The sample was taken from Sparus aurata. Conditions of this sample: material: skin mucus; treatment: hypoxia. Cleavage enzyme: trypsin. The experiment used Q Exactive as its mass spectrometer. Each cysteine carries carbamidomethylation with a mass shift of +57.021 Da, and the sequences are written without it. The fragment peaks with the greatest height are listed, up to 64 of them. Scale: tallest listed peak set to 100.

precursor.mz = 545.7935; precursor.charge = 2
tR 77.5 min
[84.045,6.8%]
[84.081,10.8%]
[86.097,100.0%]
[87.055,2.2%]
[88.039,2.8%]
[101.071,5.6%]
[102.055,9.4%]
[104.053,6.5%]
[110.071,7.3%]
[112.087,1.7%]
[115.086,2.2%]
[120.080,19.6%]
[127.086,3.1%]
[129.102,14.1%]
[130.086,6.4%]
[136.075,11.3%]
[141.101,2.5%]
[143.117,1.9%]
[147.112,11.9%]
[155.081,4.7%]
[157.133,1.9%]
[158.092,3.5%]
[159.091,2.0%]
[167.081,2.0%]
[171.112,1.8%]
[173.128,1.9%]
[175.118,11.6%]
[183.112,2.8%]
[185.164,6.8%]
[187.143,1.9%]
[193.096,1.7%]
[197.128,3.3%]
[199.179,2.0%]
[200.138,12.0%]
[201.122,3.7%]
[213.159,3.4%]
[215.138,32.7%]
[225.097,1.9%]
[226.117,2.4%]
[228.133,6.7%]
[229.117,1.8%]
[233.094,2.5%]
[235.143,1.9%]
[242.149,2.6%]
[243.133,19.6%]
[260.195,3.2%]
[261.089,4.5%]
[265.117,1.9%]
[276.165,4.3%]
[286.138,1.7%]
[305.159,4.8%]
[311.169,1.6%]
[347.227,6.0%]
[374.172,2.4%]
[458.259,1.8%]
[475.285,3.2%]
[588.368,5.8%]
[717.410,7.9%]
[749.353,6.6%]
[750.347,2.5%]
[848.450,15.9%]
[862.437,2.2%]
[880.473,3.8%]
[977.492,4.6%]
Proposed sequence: LEMELQSLK - firm
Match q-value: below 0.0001; Source protein: Envoplakin-like (LOC115575925, A0A671U1Y1); Position in protein: 951-959; Species: Sparus aurata; Neutral mass: 1089.572 Da
Peaks accounted for:
84.045  imm E-H2O
84.081  imm K-NH3
86.097  imm L/I
101.071  imm Q
102.055  imm E
104.053  imm M
129.102  y1-H2O
130.086  y1-NH3
147.112  y1
173.128  int SL-CO
183.112  int SL-H2O
201.122  int SL
215.138  a2
233.094  int EM-CO
242.149  int LQ
243.133  b2
260.195  y2
261.089  int EM
347.227  y3
374.172  b3
458.259  y4-NH3
475.285  y4
588.368  y5
717.410  y6
848.450  y7
977.492  y8